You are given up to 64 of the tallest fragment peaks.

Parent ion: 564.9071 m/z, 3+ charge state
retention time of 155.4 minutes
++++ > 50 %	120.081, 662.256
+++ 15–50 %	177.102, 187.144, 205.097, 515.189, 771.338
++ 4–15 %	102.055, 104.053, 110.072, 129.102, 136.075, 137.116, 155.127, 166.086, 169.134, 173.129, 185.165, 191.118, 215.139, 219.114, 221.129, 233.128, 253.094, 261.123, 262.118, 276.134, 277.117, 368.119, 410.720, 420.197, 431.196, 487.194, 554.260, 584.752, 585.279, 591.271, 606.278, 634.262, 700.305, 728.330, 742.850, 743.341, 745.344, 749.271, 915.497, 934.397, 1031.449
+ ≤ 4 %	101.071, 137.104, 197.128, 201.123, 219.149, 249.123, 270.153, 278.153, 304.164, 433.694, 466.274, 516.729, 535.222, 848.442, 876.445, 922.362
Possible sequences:
1. HDDFFPYADGPHQF (99%)
Theoretical neutral mass: 1691.7005 Da
Intensity explained: 55%
From protein: Lysosomal alpha-mannosidase (MAN2B1, O00754)
Organism: Homo sapiens
Observed mass: 1691.699 Da
Labelled peaks:
* 101.07 = Q immonium
* 110.07 = H immonium
* 120.08 = F immonium
* 136.08 = Y immonium
* 166.09 = y1
* 233.13 = internal PY-CO
* 253.09 = b2
* 261.12 = internal PY
* 276.13 = y2-H2O
* 277.12 = y2-NH3
* 368.12 = b3
* 420.20 = internal GPHQ
* 431.20 = y3
* 487.19 = a4
* 515.19 = b4
* 585.28 = y5
* 634.26 = a5
* 662.26 = b5
* 700.31 = y6
* 771.34 = y7
* 922.36 = b7
* 934.40 = y8
* 1031.45 = y9

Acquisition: Taxonomy: Homo sapiens. FFPE prostatectomy tissue protein extracts, spiked with a super-SILAC standard, FASP digestion, strong anion exchange (SAX) fractionation into six fractions, LC-MS/MS on a Q Exactive. Conditions of this sample: material: FFPE prostate tissue; method: super-SILAC spike-in, SAX fractionation, Q Exactive. Fragmentation mode: HCD.